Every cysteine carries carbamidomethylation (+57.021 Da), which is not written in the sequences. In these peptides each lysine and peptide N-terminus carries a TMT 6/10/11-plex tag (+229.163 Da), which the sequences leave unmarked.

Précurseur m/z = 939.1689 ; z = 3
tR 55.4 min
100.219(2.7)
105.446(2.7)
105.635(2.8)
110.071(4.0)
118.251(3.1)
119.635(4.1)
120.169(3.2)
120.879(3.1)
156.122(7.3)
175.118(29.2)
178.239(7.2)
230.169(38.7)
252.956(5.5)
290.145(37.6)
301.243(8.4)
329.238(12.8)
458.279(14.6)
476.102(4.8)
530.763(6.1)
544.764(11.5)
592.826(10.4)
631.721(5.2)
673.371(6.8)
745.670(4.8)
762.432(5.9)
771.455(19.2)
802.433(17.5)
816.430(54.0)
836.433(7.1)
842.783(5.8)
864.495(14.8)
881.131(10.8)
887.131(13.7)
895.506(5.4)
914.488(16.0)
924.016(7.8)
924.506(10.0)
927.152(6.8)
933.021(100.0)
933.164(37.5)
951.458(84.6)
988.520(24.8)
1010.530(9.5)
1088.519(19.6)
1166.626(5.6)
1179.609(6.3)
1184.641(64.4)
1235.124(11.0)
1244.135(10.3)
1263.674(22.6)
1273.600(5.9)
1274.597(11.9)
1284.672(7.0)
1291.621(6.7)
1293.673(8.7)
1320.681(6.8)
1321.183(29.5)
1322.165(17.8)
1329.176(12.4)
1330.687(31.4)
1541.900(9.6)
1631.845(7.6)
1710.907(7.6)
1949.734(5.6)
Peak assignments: y(1) +R (175.118), y(2) +D (290.145), y(4) +KD (762.432), y(6) +PE (988.520), y(8) +PV (1184.641), y(8)++ (592.826), y(9) +K (1541.900), y(9)++ (771.455), y(10)++ +W (864.495), y(11)++ +H (933.021), y(15)++ (1179.609), y(16)++ +E (1244.135), b(1) +V (329.238), b(2) +E (458.279), b(4) +TN (673.371), b(5) +Y (836.433), b(6) +D (951.458), b(7) +H (1088.519), b(7)++ (544.764), b(8) +W (1274.597), b(9) +K (1631.845), b(9)++ (816.430), b(11)++ +PV (914.488), b(15)++ (1263.674), b(16)++ +D (1321.183), y(8)-H2O (1166.626), y(11)-H2O++ (924.016), y(11)-NH3++ (924.506), y(16)-H2O++ (1235.124), b(10)-H2O (1710.907), a(1) (301.243), parent-H2O+++ (933.164), PVPEKD internal (895.506), imm(H) (110.071), tag ion (230.169)
Top candidate: VETNYDHWKPVPEKDDR
Reliability: very high
Competing matches: none
Modified residues: only the fixed ones; Calculated mass: 2814.4909 Da; Mass error: -2.1 ppm; Cleavages seen: 12 of 16; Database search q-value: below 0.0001; Order not shown by the fragments: T3-N4, P10-V11, P12-E13, K14-D15

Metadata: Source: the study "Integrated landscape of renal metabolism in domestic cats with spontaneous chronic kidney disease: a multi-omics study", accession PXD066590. Biological source: Felis catus. Sample conditions: material: kidney cortex. The digesting enzyme was trypsin. The instrument was Orbitrap Fusion Lumos.